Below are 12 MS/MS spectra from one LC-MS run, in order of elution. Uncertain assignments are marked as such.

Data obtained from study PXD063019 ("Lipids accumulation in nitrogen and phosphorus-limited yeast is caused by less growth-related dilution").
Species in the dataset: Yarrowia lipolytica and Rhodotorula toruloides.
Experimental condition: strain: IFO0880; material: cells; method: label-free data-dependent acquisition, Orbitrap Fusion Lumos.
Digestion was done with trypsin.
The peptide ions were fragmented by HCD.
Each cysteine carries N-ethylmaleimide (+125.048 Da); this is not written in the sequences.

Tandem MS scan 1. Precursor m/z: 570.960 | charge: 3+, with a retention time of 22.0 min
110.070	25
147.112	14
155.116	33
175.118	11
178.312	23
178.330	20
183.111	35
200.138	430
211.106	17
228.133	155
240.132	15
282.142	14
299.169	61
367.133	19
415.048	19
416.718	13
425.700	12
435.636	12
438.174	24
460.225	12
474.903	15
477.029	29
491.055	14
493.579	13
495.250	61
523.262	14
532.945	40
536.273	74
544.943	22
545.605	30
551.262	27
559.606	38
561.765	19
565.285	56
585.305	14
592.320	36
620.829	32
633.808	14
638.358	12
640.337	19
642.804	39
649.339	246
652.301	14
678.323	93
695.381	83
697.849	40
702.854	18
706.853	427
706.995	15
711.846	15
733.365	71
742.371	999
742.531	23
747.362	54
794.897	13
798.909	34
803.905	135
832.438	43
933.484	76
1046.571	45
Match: NLADGGHLTHGAYTRK - 0.99
Modifications: none | Bonds covered: 12 of 15 | Source protein: glycine hydroxymethyltransferase (FGENESH: predicted gene_10.321, A0A0K3CKY5) | Protein's organism: Rhodotorula toruloides | Observed mass: 1709.858 Da | Peptide ends: one end was not made by the enzyme
Assignments:
imm H 110.070
y1 147.112
a2 200.138
b2-17 211.106
b2 228.133
b3-17 282.142
b3 299.169
DGGH internal 367.133
y7(2+) 416.718
y14(3+) 495.250
y15(3+) 532.945
precursor-17(3+) 565.285
y10(2+) 592.320
y11(2+) 620.829
y5 638.358
y12-18(2+) 640.337
y12(2+) 649.339
y6 695.381
y13-18(2+) 697.849
y13(2+) 706.853
y14-18(2+) 733.365
y14(2+) 742.371
y15(2+) 798.909
y7 832.438
y8 933.484
y9 1046.571

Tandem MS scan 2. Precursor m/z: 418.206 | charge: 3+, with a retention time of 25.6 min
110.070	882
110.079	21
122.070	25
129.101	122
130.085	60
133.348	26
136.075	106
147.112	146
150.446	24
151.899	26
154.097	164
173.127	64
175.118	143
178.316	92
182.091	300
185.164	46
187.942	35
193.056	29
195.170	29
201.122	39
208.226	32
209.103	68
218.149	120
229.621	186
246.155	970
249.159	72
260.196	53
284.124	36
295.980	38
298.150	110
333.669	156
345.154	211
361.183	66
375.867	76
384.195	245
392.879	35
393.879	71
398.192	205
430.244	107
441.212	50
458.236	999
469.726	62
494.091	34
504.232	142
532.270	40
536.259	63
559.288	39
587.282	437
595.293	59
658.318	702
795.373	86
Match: unknown
Observed mass: 1251.596 Da

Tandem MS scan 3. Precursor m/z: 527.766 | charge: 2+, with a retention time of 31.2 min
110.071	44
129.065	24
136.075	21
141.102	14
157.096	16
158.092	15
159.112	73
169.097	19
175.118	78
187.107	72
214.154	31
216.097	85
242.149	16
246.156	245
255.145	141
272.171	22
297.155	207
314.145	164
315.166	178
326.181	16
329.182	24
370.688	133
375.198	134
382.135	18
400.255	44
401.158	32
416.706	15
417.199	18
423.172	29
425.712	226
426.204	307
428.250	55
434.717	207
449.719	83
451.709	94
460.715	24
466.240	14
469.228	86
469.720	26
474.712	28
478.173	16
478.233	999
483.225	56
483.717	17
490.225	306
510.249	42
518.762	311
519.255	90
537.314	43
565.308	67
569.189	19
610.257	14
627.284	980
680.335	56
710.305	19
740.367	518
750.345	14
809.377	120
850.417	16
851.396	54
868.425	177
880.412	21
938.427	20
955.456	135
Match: VSQIHDEAR - 0.99
Modifications: none | Bonds covered: 8 of 8 | Observed mass: 1053.517 Da | Peptide ends: one end was not made by the enzyme
Assignments:
imm H 110.071
y1-17 158.092
a2 159.112
b2-18 169.097
y1 175.118
b2 187.107
QI-28 internal 214.154
SQ internal 216.097
QI internal 242.149
y2 246.156
b3-18 297.155
y5(2+) 314.145
b3 315.166
SQI internal 329.182
y6(2+) 370.688
y3 375.198
HDE internal 382.135
a4 400.255
y7-18(2+) 425.712
y7-17(2+) 426.204
b4 428.250
y7(2+) 434.717
SQIH internal 466.240
y8-18(2+) 469.228
y8-17(2+) 469.720
y8(2+) 478.233
y4 490.225
precursor-18(2+) 518.762
precursor-17(2+) 519.255
a5 537.314
b5 565.308
y5-17 610.257
y5 627.284
b6 680.335
y6 740.367
b7 809.377
y7-18 850.417
y7-17 851.396
y7 868.425
b8 880.412
y8-17 938.427
y8 955.456

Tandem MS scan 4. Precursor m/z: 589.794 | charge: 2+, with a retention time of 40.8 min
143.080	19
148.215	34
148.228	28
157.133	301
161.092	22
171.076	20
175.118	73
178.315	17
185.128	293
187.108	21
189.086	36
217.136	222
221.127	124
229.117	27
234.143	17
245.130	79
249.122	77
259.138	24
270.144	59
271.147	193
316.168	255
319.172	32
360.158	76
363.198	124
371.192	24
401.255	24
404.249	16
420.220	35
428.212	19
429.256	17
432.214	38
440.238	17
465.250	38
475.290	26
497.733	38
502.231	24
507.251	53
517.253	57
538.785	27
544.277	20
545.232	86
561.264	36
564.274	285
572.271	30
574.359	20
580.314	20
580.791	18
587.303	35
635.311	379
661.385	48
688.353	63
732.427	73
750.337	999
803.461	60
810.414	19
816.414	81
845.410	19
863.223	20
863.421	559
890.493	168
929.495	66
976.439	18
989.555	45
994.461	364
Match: ALMIDAGSTGSR - 0.99
Modifications: none | Bonds covered: 9 of 11 | Observed mass: 1177.573 Da | Peptide ends: one end was not made by the enzyme
Assignments:
a2 157.133
ST-28 internal 161.092
ST-18 internal 171.076
y1 175.118
b2 185.128
ST internal 189.086
LM-28 internal 217.136
ID internal 229.117
LM internal 245.130
b3 316.168
y3 319.172
MID internal 360.158
a4 401.255
y4 420.220
b4 429.256
y9(2+) 432.214
y10(2+) 497.733
y5 507.251
b5 544.277
y6 564.274
precursor-18(2+) 580.791
y7 635.311
y8 750.337
y9-18 845.410
y9 863.421
y10 994.461

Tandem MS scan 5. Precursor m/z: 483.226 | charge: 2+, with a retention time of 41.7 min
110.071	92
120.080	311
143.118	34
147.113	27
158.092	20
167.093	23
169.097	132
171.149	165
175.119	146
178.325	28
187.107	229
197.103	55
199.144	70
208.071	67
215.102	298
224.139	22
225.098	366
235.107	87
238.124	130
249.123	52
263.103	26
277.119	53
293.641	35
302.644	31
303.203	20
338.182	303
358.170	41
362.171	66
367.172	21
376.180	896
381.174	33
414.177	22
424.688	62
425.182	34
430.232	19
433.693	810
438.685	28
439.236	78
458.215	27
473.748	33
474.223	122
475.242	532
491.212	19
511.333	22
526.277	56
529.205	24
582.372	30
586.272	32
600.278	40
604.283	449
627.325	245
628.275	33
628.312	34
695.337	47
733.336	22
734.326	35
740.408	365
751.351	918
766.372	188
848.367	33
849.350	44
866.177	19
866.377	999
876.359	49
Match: VDFEHYR - 0.99
Modifications: none | Bonds covered: 6 of 6 | Observed mass: 964.437 Da | Peptide ends: one end was not made by the enzyme
Assignments:
imm H 110.071
imm F 120.080
y1-17 158.092
y1 175.119
a2 187.107
b2 215.102
DF-28 internal 235.107
FE-28 internal 249.123
DF internal 263.103
FE internal 277.119
y4-18(2+) 293.641
y4(2+) 302.644
y2 338.182
b3 362.171
y5-18(2+) 367.172
y5(2+) 376.180
FEH internal 414.177
y6-18(2+) 424.688
y6-17(2+) 425.182
y6(2+) 433.693
y3-17 458.215
precursor-18(2+) 474.223
y3 475.242
b4 491.212
DFEH internal 529.205
y4-18 586.272
a5 600.278
y4 604.283
b5 628.275
y5-18 733.336
y5-17 734.326
y5 751.351
y6-18 848.367
y6-17 849.350
y6 866.377

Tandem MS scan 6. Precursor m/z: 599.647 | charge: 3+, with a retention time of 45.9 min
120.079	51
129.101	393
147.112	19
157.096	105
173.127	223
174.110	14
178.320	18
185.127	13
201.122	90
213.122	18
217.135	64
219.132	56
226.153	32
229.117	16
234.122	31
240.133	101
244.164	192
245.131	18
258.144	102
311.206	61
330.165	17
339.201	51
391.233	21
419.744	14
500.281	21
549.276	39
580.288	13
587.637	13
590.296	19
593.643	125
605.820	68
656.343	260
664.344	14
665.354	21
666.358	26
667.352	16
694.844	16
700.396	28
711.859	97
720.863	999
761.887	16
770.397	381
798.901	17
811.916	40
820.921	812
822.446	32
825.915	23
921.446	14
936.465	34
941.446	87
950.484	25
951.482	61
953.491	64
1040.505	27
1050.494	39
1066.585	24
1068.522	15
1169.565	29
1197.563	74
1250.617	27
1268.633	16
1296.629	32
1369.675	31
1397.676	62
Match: GVTVETIRPGD(-h2o)GQNFPK - 0.80
Observed mass: 1795.919 Da
Assignments:
imm F 120.079
a2 129.101
y1 147.112
b2 157.096
VT-28 internal 173.127
VT internal 201.122
y2-18 226.153
VE internal 229.117
b3-18 240.133
y2 244.164
b3 258.144
TVE internal 330.165
b4-18 339.201
y3 391.233
b8-18(2+) 419.744
ETIR internal 500.281
y10(2+) 549.276
precursor-18(3+) 593.643
y11(2+) 605.820
y12(2+) 656.343
b14-18(2+) 694.844
y13-18(2+) 711.859
y13(2+) 720.863
y14-17(2+) 761.887
y14(2+) 770.397
y15-18(2+) 811.916
y15(2+) 820.921
b16(2+) 825.915
y9 941.446

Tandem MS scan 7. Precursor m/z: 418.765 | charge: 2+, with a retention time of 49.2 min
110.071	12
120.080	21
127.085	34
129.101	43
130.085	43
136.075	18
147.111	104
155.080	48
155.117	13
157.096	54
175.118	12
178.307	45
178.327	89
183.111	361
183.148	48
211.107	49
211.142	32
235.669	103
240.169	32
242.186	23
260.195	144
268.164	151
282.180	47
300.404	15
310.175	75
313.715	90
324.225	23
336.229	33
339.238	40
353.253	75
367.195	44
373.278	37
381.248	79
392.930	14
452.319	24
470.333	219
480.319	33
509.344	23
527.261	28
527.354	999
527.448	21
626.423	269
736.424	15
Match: (pyro)-EVVGPLLK - 0.75
Observed mass: 835.515 Da
Assignments:
GP-28 internal 127.085
y1-18 129.101
y1-17 130.085
y1 147.111
GP internal 155.080
VG internal 157.096
a2 183.111
PL-28 internal 183.148
b2 211.107
PL internal 211.142
y4(2+) 235.669
y2-18 242.186
y2 260.195
GPL internal 268.164
a3 282.180
b3 310.175
y6(2+) 313.715
PLL internal 324.225
b4 367.195
y3 373.278
GPLL internal 381.248
y4-18 452.319
y4 470.333
y5 527.354
y6 626.423

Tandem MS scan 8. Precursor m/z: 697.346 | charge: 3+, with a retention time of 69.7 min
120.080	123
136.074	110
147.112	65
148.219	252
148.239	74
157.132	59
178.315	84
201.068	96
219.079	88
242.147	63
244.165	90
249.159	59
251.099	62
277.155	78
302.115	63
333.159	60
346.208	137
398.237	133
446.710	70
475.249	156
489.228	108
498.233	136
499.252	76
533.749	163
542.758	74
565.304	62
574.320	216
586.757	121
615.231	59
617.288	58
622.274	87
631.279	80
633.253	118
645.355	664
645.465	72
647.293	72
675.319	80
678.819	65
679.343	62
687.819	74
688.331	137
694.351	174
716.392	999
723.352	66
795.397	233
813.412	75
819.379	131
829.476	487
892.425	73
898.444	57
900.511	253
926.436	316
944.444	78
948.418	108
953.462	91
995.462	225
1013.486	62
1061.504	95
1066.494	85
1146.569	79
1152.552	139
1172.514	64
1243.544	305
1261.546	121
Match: EPSRLETM(ox)CALAAVEGAAK via the M+2 peak - 0.99
Modifications: oxidation on M8 | Bonds covered: 9 of 18 | Observed mass: 2089.016 Da (M+2 peak)
Assignments:
y1 147.112
AAV internal 242.147
y4 346.208
y5 475.249
b5-18 565.304
y6 574.320
y7 645.355
b6-18 694.351
y8 716.392
b7-18 795.397
b7 813.412
y9 829.476
y10 900.511

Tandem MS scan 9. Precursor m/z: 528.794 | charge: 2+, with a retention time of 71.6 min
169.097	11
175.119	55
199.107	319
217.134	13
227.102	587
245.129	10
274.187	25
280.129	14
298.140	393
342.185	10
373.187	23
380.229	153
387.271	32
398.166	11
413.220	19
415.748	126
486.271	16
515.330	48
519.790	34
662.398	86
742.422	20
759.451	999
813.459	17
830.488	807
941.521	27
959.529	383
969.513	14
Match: PEAPFQLVR - 0.99
Modifications: none | Bonds covered: 8 of 8 | Observed mass: 1055.573 Da | Peptide ends: one end was not made by the enzyme
Assignments:
AP internal 169.097
y1 175.119
a2 199.107
PF-28 internal 217.134
b2 227.102
PF internal 245.129
y2 274.187
b3-18 280.129
b3 298.140
PFQ internal 373.187
y6(2+) 380.229
y3 387.271
y7(2+) 415.748
PFQL internal 486.271
y4 515.330
precursor-18(2+) 519.790
y5 662.398
y6-17 742.422
y6 759.451
y7-17 813.459
y7 830.488
y8-18 941.521
y8 959.529

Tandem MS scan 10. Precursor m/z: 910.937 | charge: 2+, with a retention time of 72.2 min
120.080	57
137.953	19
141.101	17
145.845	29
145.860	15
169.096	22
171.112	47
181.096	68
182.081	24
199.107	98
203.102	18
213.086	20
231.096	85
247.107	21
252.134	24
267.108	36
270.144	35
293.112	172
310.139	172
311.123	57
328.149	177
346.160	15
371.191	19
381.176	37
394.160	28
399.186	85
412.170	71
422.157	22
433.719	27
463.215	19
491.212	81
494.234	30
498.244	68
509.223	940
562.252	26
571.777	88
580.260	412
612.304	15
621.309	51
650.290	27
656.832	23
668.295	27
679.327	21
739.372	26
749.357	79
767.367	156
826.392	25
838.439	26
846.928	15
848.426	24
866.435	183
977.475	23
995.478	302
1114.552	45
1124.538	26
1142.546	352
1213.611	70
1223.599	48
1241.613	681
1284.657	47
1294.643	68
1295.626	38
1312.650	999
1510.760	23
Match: HELNSSVVEFVAPTEY - 0.99
Modifications: none | Bonds covered: 12 of 15 | Observed mass: 1819.859 Da | Peptide ends: one end was not made by the enzyme
Assignments:
imm F 120.080
AP-28 internal 141.101
AP internal 169.096
VA internal 171.112
PT-18 internal 181.096
y1 182.081
PT internal 199.107
TE-28 internal 203.102
TE-18 internal 213.086
TE internal 231.096
APT-18 internal 252.134
b2 267.108
APT internal 270.144
y2-18 293.112
PTE-18 internal 310.139
y2 311.123
PTE internal 328.149
y3-18 394.160
APTE internal 399.186
y3 412.170
b8(2+) 433.719
y4-18 491.212
b4 494.234
b9(2+) 498.244
y4 509.223
y5-18 562.252
b10(2+) 571.777
y5 580.260
b11-18(2+) 612.304
b11(2+) 621.309
b6-18 650.290
b12(2+) 656.832
b6 668.295
y6 679.327
a7 739.372
b7-18 749.357
b7 767.367
y7 826.392
a8 838.439
b8-18 848.426
b8 866.435
b9-18 977.475
b9 995.478
a10 1114.552
b10-18 1124.538
b10 1142.546
a11 1213.611
b11-18 1223.599
b11 1241.613
a12 1284.657
b12-18 1294.643
b12-17 1295.626
b12 1312.650
b14 1510.760

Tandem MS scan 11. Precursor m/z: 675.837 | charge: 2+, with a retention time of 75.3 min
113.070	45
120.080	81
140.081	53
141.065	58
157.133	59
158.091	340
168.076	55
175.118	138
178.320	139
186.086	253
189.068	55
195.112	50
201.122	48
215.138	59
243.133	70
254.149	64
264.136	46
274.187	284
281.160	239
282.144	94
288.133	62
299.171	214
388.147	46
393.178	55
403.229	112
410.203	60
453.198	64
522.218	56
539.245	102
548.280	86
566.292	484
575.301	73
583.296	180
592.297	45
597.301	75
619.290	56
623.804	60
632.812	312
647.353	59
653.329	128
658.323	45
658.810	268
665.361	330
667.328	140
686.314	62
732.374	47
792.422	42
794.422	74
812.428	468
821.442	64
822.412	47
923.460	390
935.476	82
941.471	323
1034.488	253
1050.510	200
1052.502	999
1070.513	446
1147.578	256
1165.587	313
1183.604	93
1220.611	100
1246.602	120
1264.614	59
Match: NALE(-h2o)EFVYEVR - 0.85
Modifications: dehydration on E4 | Bonds covered: 9 of 10 | Observed mass: 1349.659 Da
Assignments:
imm F 120.080
a2 158.091
b2-18 168.076
y1 175.118
b2 186.086
y2 274.187
b3-18 281.160
b3-17 282.144
b3 299.171
E(-h2o)EF internal 388.147
b4-17 393.178
y3 403.229
b4 410.203
b5-17 522.218
b5 539.245
y4-18 548.280
y4 566.292
y9(2+) 583.296
y5-18 647.353
a6 658.323
y5 665.361
precursor-17(2+) 667.328
b6 686.314
y6-18 794.422
y6 812.428
y7-18 923.460
y7 941.471
y8-18 1034.488
y8 1052.502
y9-18 1147.578
y9 1165.587

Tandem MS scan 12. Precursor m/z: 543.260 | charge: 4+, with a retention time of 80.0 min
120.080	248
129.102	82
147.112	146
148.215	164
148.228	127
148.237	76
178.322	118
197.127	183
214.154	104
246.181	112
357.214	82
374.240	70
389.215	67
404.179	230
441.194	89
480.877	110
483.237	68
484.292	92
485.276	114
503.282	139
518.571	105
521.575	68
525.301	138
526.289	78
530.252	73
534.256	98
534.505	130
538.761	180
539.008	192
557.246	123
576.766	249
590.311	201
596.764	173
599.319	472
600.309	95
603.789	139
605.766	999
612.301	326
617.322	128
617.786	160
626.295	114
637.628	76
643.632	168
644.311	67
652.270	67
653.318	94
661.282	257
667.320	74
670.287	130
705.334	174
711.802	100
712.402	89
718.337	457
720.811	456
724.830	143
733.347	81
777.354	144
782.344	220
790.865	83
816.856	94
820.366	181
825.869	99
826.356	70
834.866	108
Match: not identified
Observed mass: 2169.011 Da